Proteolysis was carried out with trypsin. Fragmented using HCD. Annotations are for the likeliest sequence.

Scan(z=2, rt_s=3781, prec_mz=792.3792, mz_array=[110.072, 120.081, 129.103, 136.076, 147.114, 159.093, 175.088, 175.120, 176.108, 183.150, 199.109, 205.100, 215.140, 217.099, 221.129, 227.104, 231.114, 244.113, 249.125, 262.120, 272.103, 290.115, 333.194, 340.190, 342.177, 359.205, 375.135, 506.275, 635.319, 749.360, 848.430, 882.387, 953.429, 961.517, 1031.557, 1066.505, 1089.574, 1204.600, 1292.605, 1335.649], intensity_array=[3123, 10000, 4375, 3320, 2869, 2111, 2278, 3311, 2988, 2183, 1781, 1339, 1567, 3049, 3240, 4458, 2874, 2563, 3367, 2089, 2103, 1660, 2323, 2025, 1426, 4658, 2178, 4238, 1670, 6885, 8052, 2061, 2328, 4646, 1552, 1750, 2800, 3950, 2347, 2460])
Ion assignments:
- 120.081: F immonium
- 175.120: y1+
- 221.129: a2+
- 231.114: b2-H2O+
- 249.125: b2+
- 342.177: y3-NH3+
- 359.205: y3+
- 375.135: int. MDQ
- 506.275: y4+
- 635.319: y5+
- 749.360: y6+
- 848.430: y7+
- 961.517: y8+
- 1089.574: y9+
- 1204.600: y10+
- 1335.649: y11+
Best candidate: FTMDQLVNEFPSR
Conf.: 99%
Modified residues: none
Calculated monoisotopic mass: 1582.7450 Da
Intensity explained: 53%
Bond coverage: 10 of 12
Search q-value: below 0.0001
Measured neutral mass: 1582.744 Da
Order not shown by the fragments: F1-T2, P11-S12